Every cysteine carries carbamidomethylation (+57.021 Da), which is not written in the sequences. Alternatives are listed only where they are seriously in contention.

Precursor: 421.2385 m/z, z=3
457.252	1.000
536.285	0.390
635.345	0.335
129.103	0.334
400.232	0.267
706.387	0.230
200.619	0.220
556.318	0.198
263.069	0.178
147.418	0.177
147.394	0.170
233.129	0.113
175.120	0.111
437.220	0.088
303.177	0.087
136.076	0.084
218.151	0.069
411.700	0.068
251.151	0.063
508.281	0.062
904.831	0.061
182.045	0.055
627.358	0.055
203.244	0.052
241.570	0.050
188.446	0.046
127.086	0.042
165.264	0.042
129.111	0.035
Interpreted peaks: 175.120 (y1), 303.177 (y3), 400.232 (y4), 200.619 (y4^2), 457.252 (y5), 556.318 (y6), 627.358 (y7), 251.151 (b2), 437.220 (b4), 536.285 (b5), 635.345 (b6), 706.387 (b7)
Match: LHGEVVAVGPGAR
Reliability: 99%
Modifications: none; Elemental formula: C55H92N18O16; Precursor mass error: -0.2 ppm; Intensity explained: 65%; Protein: 10 kDa heat shock protein, mitochondrial (Hsp10, A0A7G9U7K3); Taxon: Trichoplusia ni; Measured neutral mass: 1260.694 Da; Peptide ends: one end was not made by the enzyme; Order not fixed by the main ion series: L1-H2, G3-E4, G11-A12

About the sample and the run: Species listed for the study: Spodoptera frugiperda and Trichoplusia ni. Sample details: strain: High Five; material: cells; extract: tryptic peptides, high pH reversed-phase prefractionated; method: MaxQuant Andromeda peak list, HCD FTMS. The protease here was trypsin. Charge deconvolution was applied to those fragments whose charge was readable.